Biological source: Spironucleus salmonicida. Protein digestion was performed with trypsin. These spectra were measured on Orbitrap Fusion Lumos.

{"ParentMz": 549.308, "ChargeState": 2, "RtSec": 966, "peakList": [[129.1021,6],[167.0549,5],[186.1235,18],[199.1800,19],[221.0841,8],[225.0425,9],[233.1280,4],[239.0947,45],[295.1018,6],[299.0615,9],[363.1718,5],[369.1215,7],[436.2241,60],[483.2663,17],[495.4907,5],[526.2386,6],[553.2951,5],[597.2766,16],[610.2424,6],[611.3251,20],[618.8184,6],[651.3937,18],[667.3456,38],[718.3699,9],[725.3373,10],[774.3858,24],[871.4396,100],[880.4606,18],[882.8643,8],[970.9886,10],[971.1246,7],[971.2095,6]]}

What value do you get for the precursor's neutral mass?
Evaluating 2 × (m/z − 1.00728) gives 1096.601 Da.

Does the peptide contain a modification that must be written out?
None.

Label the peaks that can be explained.
y4 (483.2663) | y5 (611.3251) | y6 (774.3858) | y7 (871.4396) | y7 2+ (436.2241) | y1-H2O (129.1021) | a2 (199.1800) | int PYQH (526.2386) | int PYQHA (597.2766) | int PYQHAQ (725.3373)

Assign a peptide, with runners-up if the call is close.
IIPYQHAQK
Conf.: 0.99

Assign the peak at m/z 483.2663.
Ion: y4. m/z: 483.2663. Corresponds to the last 4 residues (HAQK), charge 1+.